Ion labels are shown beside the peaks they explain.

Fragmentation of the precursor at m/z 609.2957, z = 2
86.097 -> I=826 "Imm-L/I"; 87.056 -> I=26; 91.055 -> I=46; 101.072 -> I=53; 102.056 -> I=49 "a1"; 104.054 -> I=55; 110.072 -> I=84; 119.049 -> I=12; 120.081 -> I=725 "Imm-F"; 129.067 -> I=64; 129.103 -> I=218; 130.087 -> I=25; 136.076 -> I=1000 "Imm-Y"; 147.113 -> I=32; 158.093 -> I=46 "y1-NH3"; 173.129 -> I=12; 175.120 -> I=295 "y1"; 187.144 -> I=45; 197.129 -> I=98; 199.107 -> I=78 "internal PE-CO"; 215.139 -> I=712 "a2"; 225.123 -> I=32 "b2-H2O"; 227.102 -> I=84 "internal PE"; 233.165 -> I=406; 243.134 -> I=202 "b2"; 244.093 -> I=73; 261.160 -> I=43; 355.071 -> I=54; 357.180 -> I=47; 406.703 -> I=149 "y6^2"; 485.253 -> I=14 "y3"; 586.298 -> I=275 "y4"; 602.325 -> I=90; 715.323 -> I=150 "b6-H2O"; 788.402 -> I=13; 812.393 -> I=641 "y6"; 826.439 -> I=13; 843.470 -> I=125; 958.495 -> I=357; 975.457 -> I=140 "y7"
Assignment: EIYPETFYR [very high]
Modified residues: none
Elemental formula: C58H80N12O17
Monoisotopic mass: 1216.5764 Da
Precursor mass error: +0.3 ppm
Matched intensity: 73%

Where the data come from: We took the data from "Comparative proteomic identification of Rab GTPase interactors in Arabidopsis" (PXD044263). Material from Arabidopsis thaliana was analysed. Sample conditions: strain: Col-0; material: roots; treatment: naphthyl acetic acid; dose: 5 µM; time: 3 days after treatment (17 days growth); medium: 0.3x Murashige and Skoog, 1% sucrose, liquid; extract: anti-GFP co-immunoprecipitation of crosslinked microsomes. The proteins had been digested by trypsin. Which instrument? Q Exactive.